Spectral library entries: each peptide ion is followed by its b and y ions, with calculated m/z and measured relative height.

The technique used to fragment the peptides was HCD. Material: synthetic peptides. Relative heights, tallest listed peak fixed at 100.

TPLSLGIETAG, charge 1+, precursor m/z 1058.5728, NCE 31
569.329;100 b6
399.224;69 b4
682.413;54 b7
811.456;41 b8
312.192;36 b3
512.308;24 b5
199.108;14 b2
912.504;13 b9
660.356;11 y7

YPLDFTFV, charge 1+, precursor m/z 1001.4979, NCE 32
489.234;100 b4
261.123;76 b2
636.303;23 b5
374.207;22 b3
265.155;19 y2
838.435;16 y7
737.350;15 b6

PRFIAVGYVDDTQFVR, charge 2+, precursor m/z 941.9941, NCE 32
650.362;100 y5
175.119;79 y1
765.389;52 y6
254.161;48 b2
274.187;28 y2
904.504;19 b8
585.351;16 b5
684.419;14 b6
741.441;11 b7
421.256;10 y3
880.416;8 y7
401.230;7 b3
514.314;7 b4
549.314;7 y4
617.317;6 b11^2
667.841;5 b12^2
452.756;3 b8^2
805.404;3 b14^2
893.468;3 y15^2
559.803;2 b10^2
731.870;2 b13^2

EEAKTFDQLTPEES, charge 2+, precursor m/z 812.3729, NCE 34
461.188;100 y4
259.092;17 b2
562.235;13 y5
106.050;11 y1
559.272;9 b5
364.135;8 y3
706.341;7 b6
821.368;7 b7
235.092;6 y2
458.225;6 b4
803.378;6 y7
949.426;6 b8
1163.558;6 b10
1062.510;5 b9
330.130;4 b3

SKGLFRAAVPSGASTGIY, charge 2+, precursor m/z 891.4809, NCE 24
800.944;100 b17^2
930.552;96 b9
744.402;67 b16^2
852.410;65 y9
715.891;15 b15^2
665.367;9 b14^2
831.484;9 b8
1242.695;9 b13
621.851;7 b13^2
951.478;6 y10
1329.727;5 b14
1487.797;5 b16
216.134;4 b2
295.165;4 y2
453.234;4 y4
540.266;4 y5
182.081;3 y1
1114.637;3 b11
1566.828;3 y16
689.409;2 b6
760.446;2 b7
1027.605;2 b10
1430.775;2 b15
352.187;1 y3
386.240;1 b4
586.333;1 b12^2
611.304;1 y6
755.357;1 y8
1171.658;1 b12
1396.722;1 y14

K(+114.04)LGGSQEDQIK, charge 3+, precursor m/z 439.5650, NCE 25
632.325;100 y5
503.282;46 y4
147.113;28 y1
557.304;24 b5
470.272;22 b4
685.363;19 b6
356.229;17 b2
413.251;15 b3
260.197;11 y2
760.384;10 y6
388.255;8 y3

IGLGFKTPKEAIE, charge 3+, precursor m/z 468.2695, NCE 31
148.060;100 y1
645.359;93 y12^2
171.113;47 b2
571.832;43 b11^2
686.372;28 y6
560.306;19 y10^2
616.848;19 y11^2
915.515;17 y8
261.145;13 y2
628.374;12 b12^2
787.420;12 y7
1142.657;11 b11
536.313;9 b10^2
284.197;8 b3
616.382;8 b6
717.429;7 b7
458.261;5 y8^2

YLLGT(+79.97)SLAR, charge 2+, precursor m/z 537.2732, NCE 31
277.155;100 b2
797.392;95 y7
684.308;34 y6
446.272;32 y4
399.199;20 y7^2
175.119;17 y1
910.476;13 y8
359.240;9 y3
246.156;8 y2
455.742;7 y8^2
390.239;3 b3
627.286;3 y5

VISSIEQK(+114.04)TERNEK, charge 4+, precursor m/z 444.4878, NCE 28
638.318;100 y9^2
694.860;67 y10^2
738.376;42 y11^2
781.892;42 y12^2
573.797;34 y8^2
213.160;20 b2
521.597;20 y12^3
509.767;18 y7^2
147.113;17 y1
463.576;13 y10^3
388.698;6 y6^2
492.586;6 y11^3
776.390;5 y6
387.224;4 b4
546.299;4 y4
300.192;2 b3
390.198;2 y3
559.292;2 y13^3
615.322;2 b10^2
675.342;2 y5
1018.528;2 y7
276.155;1 y2
338.175;1 y5^2

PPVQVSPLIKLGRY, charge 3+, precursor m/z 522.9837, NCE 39
508.288;100 y4
636.383;93 y5
959.604;62 y8
1046.636;52 y9
182.081;50 y1
395.204;47 y3
1145.704;43 y10
637.385;42 y11^2
749.467;37 y6
480.305;30 y8^2
523.821;22 y9^2
318.695;17 y5^2
422.240;17 b4
573.356;13 y10^2
862.551;10 y7
686.919;9 y12^2
375.237;7 y6^2
195.113;6 b2
735.446;6 y13^2
1273.763;6 y11
338.182;4 y2
608.340;3 b6
521.308;2 b5
693.435;2 b13^2
294.181;1 b3
431.779;1 y7^2
818.477;1 b8

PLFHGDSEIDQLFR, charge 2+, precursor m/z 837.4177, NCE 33
1179.564;100 y10
658.815;72 y11^2
211.144;34 b2
563.330;34 y4
1316.623;34 y11
732.349;32 y12^2
1007.516;30 y8
1122.543;17 y9
175.119;12 y1
495.271;12 b4
791.441;11 y6
1463.691;11 y12
358.213;10 b3
667.320;8 b6
788.891;8 y13^2
678.357;7 y5
1111.505;7 b10
920.484;6 y7
322.187;4 y2
435.271;4 y3
883.394;4 b8
552.293;3 b5

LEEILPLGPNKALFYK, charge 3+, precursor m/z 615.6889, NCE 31
624.361;100 y11^2
243.134;49 b2
1247.715;29 y11
1037.578;26 y9
680.903;25 y12^2
372.177;24 b3
519.293;20 y9^2
490.782;17 y8^2
980.556;12 y8
147.113;11 y1
485.261;11 b4
310.176;9 y2
598.345;8 b5
457.245;6 y3
641.366;6 y5
570.329;5 y4
1150.662;5 y10
575.835;4 y10^2
695.397;4 b6
801.966;4 y14^2
866.488;4 y15^2
883.504;3 y7
865.503;2 b8
1360.799;2 y12